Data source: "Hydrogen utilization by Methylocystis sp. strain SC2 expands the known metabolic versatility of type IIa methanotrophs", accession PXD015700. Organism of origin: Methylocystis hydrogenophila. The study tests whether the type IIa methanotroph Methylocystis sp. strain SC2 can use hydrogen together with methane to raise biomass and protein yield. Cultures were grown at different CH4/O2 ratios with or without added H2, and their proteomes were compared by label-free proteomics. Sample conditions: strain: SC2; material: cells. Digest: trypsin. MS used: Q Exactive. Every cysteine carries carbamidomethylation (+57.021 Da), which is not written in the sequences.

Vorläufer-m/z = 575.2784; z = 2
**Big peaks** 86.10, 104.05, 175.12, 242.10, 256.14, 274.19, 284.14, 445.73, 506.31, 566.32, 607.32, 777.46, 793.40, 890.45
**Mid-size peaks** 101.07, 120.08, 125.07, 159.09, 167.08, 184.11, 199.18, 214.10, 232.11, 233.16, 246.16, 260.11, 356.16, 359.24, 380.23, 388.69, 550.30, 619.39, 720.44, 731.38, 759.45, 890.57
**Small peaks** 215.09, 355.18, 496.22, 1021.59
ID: AGMPWGFEVR [high]
Formula: C53H76N14O13S
Monoisotopic mass: 1148.5437 Da
Precursor mass error: -1.3 ppm
Matched intensity: 62%
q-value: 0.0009
Assignments: 101.07 [a2], 104.05 [M immonium], 120.08 [F immonium], 159.09 [W immonium], 175.12 [y1], 232.11 [a3], 242.10 [b3-H2O], 256.14 [internal PW-CO], 260.11 [b3], 274.19 [y2], 284.14 [internal PW], 388.69 [y6-NH3++], 445.73 [y7++], 550.30 [y4], 607.32 [y5], 793.40 [y6], 890.45 [y7]